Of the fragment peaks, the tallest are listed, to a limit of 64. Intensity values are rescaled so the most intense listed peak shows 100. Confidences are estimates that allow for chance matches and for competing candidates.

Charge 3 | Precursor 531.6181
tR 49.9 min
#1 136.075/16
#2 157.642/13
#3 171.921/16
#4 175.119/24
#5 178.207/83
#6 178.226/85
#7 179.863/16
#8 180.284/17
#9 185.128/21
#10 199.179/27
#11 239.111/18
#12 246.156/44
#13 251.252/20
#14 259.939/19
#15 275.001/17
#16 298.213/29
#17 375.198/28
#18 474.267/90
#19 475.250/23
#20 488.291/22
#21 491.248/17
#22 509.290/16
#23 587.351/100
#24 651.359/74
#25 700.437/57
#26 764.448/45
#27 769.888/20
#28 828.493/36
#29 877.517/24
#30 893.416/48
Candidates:
1. YK[GG]SNSAQLLVEAR - very high, 99%
Modifications: a diglycine remnant of ubiquitin on K2
Formula: C68H113N21O23
Calculated monoisotopic mass: 1591.8318 Da
Mass error: +0.4 ppm
Matched intensity: 42%
Cleavages seen: 7 of 12
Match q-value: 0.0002
Protein: E3 ubiquitin-protein ligase ARIH2 (ARIH2, O95376)
Protein positions: 109-121
Order not shown by the fragments: Y1-A6
What each peak is: 136.075 (Imm-Y); 175.119 (y1); 246.156 (y2); 375.198 (y3); 474.267 (y4); 587.351 (y5); 700.437 (y6); 828.493 (y7); 893.416 (b7)

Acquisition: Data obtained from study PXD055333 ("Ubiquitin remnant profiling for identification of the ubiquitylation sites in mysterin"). The sample is from Homo sapiens. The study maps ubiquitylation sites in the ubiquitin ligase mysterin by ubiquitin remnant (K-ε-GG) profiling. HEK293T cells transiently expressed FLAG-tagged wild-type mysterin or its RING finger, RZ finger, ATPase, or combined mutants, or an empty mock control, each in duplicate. Proteolysis was carried out with trypsin. Precursors were fragmented using HCD; instrument: Orbitrap Fusion Lumos.